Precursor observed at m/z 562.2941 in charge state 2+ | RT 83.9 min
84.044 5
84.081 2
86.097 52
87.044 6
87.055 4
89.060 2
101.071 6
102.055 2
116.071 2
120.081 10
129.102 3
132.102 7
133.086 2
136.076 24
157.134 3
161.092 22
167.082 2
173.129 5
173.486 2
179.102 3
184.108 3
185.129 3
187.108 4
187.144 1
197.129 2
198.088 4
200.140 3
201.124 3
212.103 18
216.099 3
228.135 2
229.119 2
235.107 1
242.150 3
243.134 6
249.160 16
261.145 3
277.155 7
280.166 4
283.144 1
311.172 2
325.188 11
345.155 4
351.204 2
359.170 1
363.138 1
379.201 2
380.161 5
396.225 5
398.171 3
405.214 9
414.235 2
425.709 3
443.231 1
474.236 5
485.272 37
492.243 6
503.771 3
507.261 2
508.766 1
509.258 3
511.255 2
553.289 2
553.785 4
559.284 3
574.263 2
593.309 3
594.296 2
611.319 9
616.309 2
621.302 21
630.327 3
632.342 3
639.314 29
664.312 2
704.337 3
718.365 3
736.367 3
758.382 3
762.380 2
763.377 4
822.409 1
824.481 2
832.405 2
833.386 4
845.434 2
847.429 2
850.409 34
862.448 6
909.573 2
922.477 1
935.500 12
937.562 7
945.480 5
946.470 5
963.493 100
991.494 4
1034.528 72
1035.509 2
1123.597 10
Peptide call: YLQSFPNLAA - confident, 99%
Modified residues: none; Formula: C53H78N12O15; Theoretical neutral mass: 1122.5710 Da; Intensity explained: 77%; Bond coverage: 8 of 9; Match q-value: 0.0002; Protein match: Ribonucleoprotein PTB-binding 2 (RAVER2, Q9HCJ3); Protein positions: 528-537; Residues whose order the peaks leave open: Y1-L2
Fragment matches: 84.044 is Q-NH3 immonium | 86.097 is L/I immonium | 87.055 is N immonium | 101.071 is Q immonium | 120.081 is F immonium | 136.076 is Y immonium | 157.134 is internal LA-CO | 161.092 is y2 | 184.108 is internal PN-CO | 185.129 is internal LA | 198.088 is internal QS-H2O | 200.140 is internal NL-CO | 212.103 is internal PN | 216.099 is internal QS | 228.135 is internal NL | 235.107 is internal SF | 242.150 is internal LQ | 249.160 is a2 | 277.155 is b2 | 325.188 is internal PNL | 359.170 is internal FPN | 396.225 is internal PNLA | 405.214 is b3 | 474.236 is b4-H2O | 485.272 is y5 | 492.243 is b4 | 553.289 is precursor-H2O++ | 553.785 is precursor-NH3++ | 611.319 is a5 | 621.302 is b5-H2O | 632.342 is y6 | 639.314 is b5 | 736.367 is b6 | 832.405 is b7-H2O | 833.386 is b7-NH3 | 847.429 is y8 | 850.409 is b7 | 935.500 is a8 | 945.480 is b8-H2O | 946.470 is b8-NH3 | 963.493 is b8 | 1034.528 is b9

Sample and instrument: The biological source of the sample is Homo sapiens. Recorded for this sample: run type: fraction series; strain: SK-N-MC expressing HLA-A*02:01; material: cells; health: Ewing sarcoma; treatment: untreated; extract: HLA class I peptides (bb7.2 immunoprecipitation); fraction: 4. Digestion: none; peptides measured without protease treatment. MS used: Orbitrap Fusion.